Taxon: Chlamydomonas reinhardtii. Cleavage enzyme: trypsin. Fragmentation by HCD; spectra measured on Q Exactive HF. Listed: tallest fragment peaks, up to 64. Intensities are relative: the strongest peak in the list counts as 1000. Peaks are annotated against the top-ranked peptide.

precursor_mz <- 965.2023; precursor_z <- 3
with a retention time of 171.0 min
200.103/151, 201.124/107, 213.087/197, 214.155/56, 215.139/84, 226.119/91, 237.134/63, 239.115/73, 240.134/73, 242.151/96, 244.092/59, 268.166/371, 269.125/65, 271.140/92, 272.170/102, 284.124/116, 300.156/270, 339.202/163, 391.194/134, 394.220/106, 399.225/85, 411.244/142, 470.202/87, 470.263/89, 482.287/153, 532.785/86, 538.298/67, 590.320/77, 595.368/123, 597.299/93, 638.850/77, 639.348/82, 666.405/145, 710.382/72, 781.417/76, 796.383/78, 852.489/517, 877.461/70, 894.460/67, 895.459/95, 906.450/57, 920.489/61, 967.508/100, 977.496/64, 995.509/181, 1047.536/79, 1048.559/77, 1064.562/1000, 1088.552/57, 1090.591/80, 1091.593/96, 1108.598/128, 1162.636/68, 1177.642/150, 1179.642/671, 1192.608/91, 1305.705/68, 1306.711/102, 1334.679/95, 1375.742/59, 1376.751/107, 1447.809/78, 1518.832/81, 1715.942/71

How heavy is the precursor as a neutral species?
The m/z less the proton mass (1.00728), all multiplied by 3, is 2892.585 Da.

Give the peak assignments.
y3 (411.244), y4 (482.287), y5 (595.368), y6 (666.405), y7 (852.489), y8 (967.508), y9 (1064.562), y9^2+ (532.785), y10 (1177.642), y11 (1305.705), y12 (1376.751), y13 (1447.809), y14 (1518.832), b3 (300.156), b4 (399.225), b5 (470.263), b9 (894.460), b10 (995.509), b11 (1108.598), b12 (1179.642), b12^2+ (590.320), b13^2+ (638.850), b14 (1375.742), y3-NH3 (394.220), y9-NH3 (1047.536), b10-H2O (977.496), b11-H2O (1090.591), internal-AQ (200.103), internal-LS (201.124), internal-PD (213.087), internal-QL-CO (214.155), internal-TL (215.139), internal-HV (237.134), internal-HT (239.115), internal-QL (242.151), internal-APV (268.166), internal-AAQ (271.140), internal-QLP (339.202), internal-PDWA (470.202), internal-PVAAAQ (538.298), b13^2+ 13C (639.348), b11-H2O 13C (1091.593), y11 13C (1306.711)

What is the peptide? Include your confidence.
ADLVALSSHTLAPVAAAQLPDWALAHVR (confidence 99%)

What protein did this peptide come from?
Cilia- and flagella-associated protein 54 (CFAP54, A8J666), residues 2724 to 2751 (other genes whose proteins hold it: 1).

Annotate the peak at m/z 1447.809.
The ion at m/z 1447.809 is y13, corresponding to the last 13 residues (AAQLPDWALAHVR), charge 1+.